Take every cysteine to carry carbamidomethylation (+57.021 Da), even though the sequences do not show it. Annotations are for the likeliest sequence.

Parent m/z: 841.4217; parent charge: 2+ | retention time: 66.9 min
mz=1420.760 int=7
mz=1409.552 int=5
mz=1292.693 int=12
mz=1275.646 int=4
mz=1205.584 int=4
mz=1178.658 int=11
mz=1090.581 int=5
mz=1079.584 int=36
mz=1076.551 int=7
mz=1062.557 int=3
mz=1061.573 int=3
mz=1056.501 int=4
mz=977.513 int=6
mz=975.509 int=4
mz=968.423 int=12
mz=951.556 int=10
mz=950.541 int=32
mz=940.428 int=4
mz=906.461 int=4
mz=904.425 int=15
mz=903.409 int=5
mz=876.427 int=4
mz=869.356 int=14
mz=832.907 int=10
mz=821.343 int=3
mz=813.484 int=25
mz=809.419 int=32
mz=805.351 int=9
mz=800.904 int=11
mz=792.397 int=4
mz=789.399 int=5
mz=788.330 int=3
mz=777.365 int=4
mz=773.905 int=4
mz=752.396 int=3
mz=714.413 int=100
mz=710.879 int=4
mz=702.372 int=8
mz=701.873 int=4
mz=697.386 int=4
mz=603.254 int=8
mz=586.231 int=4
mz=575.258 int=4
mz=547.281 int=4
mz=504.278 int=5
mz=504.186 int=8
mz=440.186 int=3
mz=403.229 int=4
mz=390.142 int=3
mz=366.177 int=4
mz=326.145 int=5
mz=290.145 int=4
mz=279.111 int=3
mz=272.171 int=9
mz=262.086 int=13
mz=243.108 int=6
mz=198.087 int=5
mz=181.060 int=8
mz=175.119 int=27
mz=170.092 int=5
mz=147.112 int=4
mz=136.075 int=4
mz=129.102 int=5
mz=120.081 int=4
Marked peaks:
m/z 175.119: y1 +R
m/z 290.145: y2 +D
m/z 403.229: y3 +L
m/z 504.278: y4 +T
m/z 714.413: y6 +PL
m/z 813.484: y7 +V
m/z 950.541: y8 +H
m/z 1079.584: y9 +E
m/z 1178.658: y10 +V
m/z 1292.693: y11 +N
m/z 1420.760: y12 +Q
m/z 710.879: y12^2+
m/z 262.086: b2 +NM[+15.9949]
m/z 390.142: b3 +Q
m/z 504.186: b4 +N
m/z 603.254: b5 +V
m/z 869.356: b7 +EH
m/z 968.423: b8 +V
m/z 697.386: y6-NH3
m/z 1061.573: y9-H2O
m/z 1062.557: y9-NH3
m/z 701.873: y12-H2O^2+
m/z 702.372: y12-NH3^2+
m/z 198.087: b2-CH4SO
m/z 326.145: b3-CH4SO
m/z 440.186: b4-CH4SO
m/z 586.231: b5-NH3
m/z 904.425: b8-CH4SO
m/z 575.258: a5
m/z 940.428: a8
m/z 809.419: prec-CH4SO^2+
m/z 832.907: prec-NH3^2+
m/z 243.108: int. QN
m/z 366.177: int. VEH
Top candidate: NM[+15.9949]QNVEHVPLTLDR
Conf.: very high
Other possibilities: -
Modifications: oxidation on M2; Molecular formula: C70H116N22O24S; Calculated mass: 1680.8254 Da; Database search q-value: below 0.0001; Organism: Mus musculus; Precursor neutral mass: 1680.829 Da; Residues whose order the peaks leave open: N1-M2, P9-L10

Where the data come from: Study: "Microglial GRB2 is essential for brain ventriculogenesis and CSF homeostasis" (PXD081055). The sample is from Mus musculus. Sample details: material: whole brain; genotype: microglia-specific Grb2 knockout (Cx3cr1-Cre Grb2 fl/fl); health: hydrocephalus. The proteins underwent trypsin digestion. Acquired on Q Exactive Plus with HCD.